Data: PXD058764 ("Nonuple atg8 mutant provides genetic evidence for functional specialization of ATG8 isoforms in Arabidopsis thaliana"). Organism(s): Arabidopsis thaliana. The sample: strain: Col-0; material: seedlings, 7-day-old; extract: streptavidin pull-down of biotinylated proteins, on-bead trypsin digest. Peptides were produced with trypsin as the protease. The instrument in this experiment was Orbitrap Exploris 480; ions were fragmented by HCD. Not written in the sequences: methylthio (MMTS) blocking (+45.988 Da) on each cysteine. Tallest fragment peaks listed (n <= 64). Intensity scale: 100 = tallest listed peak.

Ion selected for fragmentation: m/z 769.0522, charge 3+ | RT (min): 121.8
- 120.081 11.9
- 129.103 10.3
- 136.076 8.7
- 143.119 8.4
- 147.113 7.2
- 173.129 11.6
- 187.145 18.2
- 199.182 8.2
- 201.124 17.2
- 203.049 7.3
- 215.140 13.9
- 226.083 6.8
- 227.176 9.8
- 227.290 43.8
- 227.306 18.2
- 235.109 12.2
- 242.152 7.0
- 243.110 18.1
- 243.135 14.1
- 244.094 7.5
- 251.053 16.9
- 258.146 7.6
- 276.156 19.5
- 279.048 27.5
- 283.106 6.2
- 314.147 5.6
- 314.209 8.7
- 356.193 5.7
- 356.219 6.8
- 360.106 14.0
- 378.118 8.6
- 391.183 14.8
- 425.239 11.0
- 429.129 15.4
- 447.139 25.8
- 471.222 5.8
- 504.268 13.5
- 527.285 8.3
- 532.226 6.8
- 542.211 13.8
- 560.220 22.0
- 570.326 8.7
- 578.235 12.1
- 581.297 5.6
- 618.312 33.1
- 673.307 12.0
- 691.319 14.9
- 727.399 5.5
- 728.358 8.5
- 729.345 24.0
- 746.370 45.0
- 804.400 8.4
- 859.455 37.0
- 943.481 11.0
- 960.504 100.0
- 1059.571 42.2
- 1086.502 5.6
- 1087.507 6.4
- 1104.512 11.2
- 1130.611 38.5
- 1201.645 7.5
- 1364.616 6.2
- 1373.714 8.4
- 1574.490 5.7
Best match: ECVSLLLENGAAVTLQNLDEK
ID confidence: 99%
Molecular formula: C97H165N25O35S2; Calculated monoisotopic mass: 2304.1341 Da; Share of listed intensity explained: 78%; Bond coverage: 16 of 20; Stretches of unproven order: E1-C2, S4-L5, E8-G10
Matched peaks:
129.10  y1-H2O
147.11  y1
173.13  internal SL-CO
187.15  internal TL-CO
199.18  internal LL-CO
201.12  internal SL
215.14  internal TL
226.08  internal EN-H2O
227.18  internal LL
242.15  internal LQ
243.11  internal QN
243.14  internal LE
244.09  internal EN
251.05  a2
258.15  y2-H2O
276.16  y2
279.05  b2
314.15  internal NGAA
314.21  internal SLL
356.19  internal LQN
356.22  internal LLE
360.11  b3-H2O
378.12  b3
391.18  y3
447.14  b4-H2O
471.22  internal QNLD
504.27  y4
560.22  b5-H2O
578.24  b5
618.31  y5
673.31  b6-H2O
691.32  b6
728.36  y6-H2O
729.35  y6-NH3
746.37  y6
804.40  b7
859.46  y7
943.48  y8-NH3
960.50  y8
1059.57  y9
1086.50  b10-H2O
1087.51  b10-H2O 13C
1104.51  b10
1130.61  y10
1201.65  y11